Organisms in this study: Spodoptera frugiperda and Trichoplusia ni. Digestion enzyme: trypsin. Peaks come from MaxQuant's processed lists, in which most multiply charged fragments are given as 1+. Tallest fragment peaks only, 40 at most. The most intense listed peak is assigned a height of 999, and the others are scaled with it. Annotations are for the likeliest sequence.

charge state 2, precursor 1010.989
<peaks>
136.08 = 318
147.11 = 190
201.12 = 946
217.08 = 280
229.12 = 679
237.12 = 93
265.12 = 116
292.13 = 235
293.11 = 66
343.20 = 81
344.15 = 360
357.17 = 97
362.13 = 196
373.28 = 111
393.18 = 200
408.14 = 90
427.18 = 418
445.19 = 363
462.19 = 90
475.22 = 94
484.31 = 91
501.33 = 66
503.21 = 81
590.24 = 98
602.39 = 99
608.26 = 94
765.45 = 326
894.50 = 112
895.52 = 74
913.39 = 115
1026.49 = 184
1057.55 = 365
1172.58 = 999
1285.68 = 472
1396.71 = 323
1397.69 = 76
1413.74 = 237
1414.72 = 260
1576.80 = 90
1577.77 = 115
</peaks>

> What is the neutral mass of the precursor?
The neutral mass is 2019.963 Da, from (m/z − 1.00728) × 2.

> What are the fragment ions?
mz,ion
1172.58,y9
201.12,a2
229.12,b2
1285.68,y10
427.18,b4-H2O
1057.55,y8
445.19,b4
344.15,b3
765.45,y6
1396.71,y11-NH3
136.08,imm Y
217.08,internal DT
1413.74,y11
292.13,internal YQ
147.11,y1
265.12,internal TY
894.50,y7
373.28,y3
602.39,y5
590.24,b5-H2O
357.17,internal QLD
608.26,b5
237.12,internal TY-CO
484.31,y4-NH3
408.14,internal DYE
1576.80,y12
343.20,internal TQL
501.33,y4

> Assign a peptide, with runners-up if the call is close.
#1 DLDTYQLDYEYTQLIK	0.99

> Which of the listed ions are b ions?
b2, b3, b4 and b5.

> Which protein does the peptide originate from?
Nesprin-1-like isoform X1 (LOC113497210, A0A7E5VVT2, Trichoplusia ni), residues 9379 to 9394.

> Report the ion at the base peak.
What appears at m/z 1172.58 is y9, namely the last 9 residues (DYEYTQLIK), charge 1+.